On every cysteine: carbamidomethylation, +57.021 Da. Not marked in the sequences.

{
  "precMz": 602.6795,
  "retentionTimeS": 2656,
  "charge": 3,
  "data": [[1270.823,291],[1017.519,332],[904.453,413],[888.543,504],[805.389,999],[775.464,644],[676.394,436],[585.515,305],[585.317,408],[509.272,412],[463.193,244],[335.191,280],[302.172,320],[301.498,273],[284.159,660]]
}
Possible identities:
1. SDVFSLGVLLVEVLTSK 0.90
Theoretical neutral mass: 1805.0186 Da | Share of listed intensity explained: 38% | Cleavages seen: 5 of 16
Assigned peaks: internal LTS at 302.172, y3 at 335.191, y6 at 676.394, y7 at 775.464, y8 at 888.543, y12 at 1270.823

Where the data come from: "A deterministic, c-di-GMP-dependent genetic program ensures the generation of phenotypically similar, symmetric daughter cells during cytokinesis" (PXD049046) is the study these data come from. The sample was sourced from Myxococcus xanthus. Experimental condition: material: cells; treatment: biotin 100 µM and cephalexin 35 µg/ml; time: 4 h; medium: 1% CTT liquid medium; extract: streptavidin enrichment of biotinylated proteins, on-bead tryptic digest. Proteolysis was carried out with trypsin. Acquisition: HCD on Orbitrap Exploris 480.